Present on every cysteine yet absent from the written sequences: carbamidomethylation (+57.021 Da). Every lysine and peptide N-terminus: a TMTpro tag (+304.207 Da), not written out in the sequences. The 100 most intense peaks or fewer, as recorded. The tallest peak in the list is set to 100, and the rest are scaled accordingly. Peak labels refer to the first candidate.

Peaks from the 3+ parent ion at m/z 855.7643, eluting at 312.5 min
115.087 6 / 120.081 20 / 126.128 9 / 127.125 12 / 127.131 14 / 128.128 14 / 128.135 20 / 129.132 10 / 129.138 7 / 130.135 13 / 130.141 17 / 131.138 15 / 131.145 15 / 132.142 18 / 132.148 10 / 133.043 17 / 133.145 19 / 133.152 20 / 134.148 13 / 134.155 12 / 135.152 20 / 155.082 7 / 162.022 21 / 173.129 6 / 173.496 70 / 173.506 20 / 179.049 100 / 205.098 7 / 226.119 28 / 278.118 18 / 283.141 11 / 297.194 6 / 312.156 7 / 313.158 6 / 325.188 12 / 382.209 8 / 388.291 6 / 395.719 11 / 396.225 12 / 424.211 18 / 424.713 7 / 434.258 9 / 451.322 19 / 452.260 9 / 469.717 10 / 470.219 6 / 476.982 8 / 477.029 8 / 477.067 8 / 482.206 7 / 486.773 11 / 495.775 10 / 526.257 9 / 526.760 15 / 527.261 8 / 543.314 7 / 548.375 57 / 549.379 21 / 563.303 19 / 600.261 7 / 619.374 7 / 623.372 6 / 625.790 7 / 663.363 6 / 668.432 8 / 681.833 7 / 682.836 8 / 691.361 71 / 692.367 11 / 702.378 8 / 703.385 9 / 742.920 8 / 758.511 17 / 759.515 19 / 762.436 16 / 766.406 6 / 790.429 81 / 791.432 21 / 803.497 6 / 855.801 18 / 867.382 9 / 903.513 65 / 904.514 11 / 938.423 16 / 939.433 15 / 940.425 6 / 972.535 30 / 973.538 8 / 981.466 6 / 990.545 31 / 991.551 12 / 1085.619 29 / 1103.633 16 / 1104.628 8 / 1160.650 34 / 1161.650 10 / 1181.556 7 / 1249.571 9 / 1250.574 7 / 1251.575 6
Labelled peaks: 179.049 [y(1) +C], 278.118 [y(2) +V], 482.206 [y(4) +FG], 434.258 [b(1) +E], 563.303 [b(2) +E], 691.361 [b(3) +Q], 790.429 [b(4) +V], 903.513 [b(5) +I], 990.545 [b(6) +S], 1103.633 [b(7) +L], 1160.650 [b(8) +G], 972.535 [b(6)-18], 1085.619 [b(7)-18], 663.363 [a(3)], 762.436 [a(4)], 155.082 [internal GP], 205.098 [internal FG], 226.119 [internal PQ], 283.141 [internal GPQ], 325.188 [internal PQV], 382.209 [internal GPQV], 396.225 [internal LGPQ], 120.081 [F immonium], 133.043 [C(cam) immonium], 126.128 [reporter ion], 127.125 [reporter ion], 127.131 [reporter ion], 128.128 [reporter ion], 128.135 [reporter ion], 129.132 [reporter ion], 129.138 [reporter ion], 130.135 [reporter ion], 130.141 [reporter ion], 131.138 [reporter ion], 131.145 [reporter ion], 132.142 [reporter ion], 132.148 [reporter ion], 133.145 [reporter ion], 133.152 [reporter ion], 134.148 [reporter ion], 134.155 [reporter ion], 135.152 [reporter ion], 692.367 [b(3) iso1], 791.432 [b(4) iso1], 904.514 [b(5) iso1], 973.538 [b(6)-18 iso1], 991.551 [b(6) iso1], 1104.628 [b(7) iso1], 1161.650 [b(8) iso1]
Plausible peptides:
#1 EEQVISLGPQVAEGENVFGVC (almost certain, 99%)
Mods: only the fixed ones | Molecular formula: C105[13C]7H178N26[15N]2O38S | Precursor error: -1.7 ppm | Bond coverage: 11 of 20 | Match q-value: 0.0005 | Protein's organism: Mus musculus | Cleavage: one end was not made by the enzyme

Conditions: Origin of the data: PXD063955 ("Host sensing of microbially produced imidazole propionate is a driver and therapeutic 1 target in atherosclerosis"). In terms of species, the sample is from Mus musculus. Protease used: trypsin. Spectra from Orbitrap Fusion, fragmentation method HCD.